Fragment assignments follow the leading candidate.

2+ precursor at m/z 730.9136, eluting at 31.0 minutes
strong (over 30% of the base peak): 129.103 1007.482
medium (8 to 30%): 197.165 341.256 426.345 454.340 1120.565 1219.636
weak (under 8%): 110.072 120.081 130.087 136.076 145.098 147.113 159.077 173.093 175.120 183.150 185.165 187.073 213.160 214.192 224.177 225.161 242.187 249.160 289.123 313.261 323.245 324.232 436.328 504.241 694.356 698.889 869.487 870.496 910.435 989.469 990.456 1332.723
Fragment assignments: y9 (1007.482) | y11 (1219.636) | y10 (1120.565) | b4 (454.340) | a4 (426.345) | b3 (341.256) | y12 (1332.723) | b3-H2O (323.245) | y1 (175.120) | internal-LV (213.160) | b2 (242.187) | y6 (694.356) | imm(Y) (136.076) | internal-LV-CO (185.165) | y8 (910.435) | y9²⁺ (504.241) | b2-H2O (224.177) | b4-H2O (436.328) | a3 (313.261) | y9-NH3 (990.456) | internal-GE (187.073) | a2 (214.192) | b3-NH3 (324.232) | b2-NH3 (225.161) | y9-H2O (989.469) | internal-GE-CO (159.077)
Suggested sequence: KLVIPSELGYGER
Est. probability: 99%
Molecular formula: C66H109N17O20; Monoisotopic mass: 1459.8035 Da; Mass error: +6.3 ppm; Cleavages seen: 7 of 12; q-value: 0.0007; Protein match: Peptidyl-prolyl cis-trans isomerase FKBP2 (FKBP2, P26885); Taxon: Homo sapiens; Neutral mass: 1459.813 Da; Order taken from the database: S6-E7, L8-E12

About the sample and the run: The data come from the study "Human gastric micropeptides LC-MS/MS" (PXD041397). Sample organism: Homo sapiens. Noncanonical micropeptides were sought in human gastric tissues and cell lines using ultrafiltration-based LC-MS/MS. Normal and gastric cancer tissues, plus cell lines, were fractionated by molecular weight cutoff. Protein cleavage by trypsin. MS used: Orbitrap Fusion Lumos.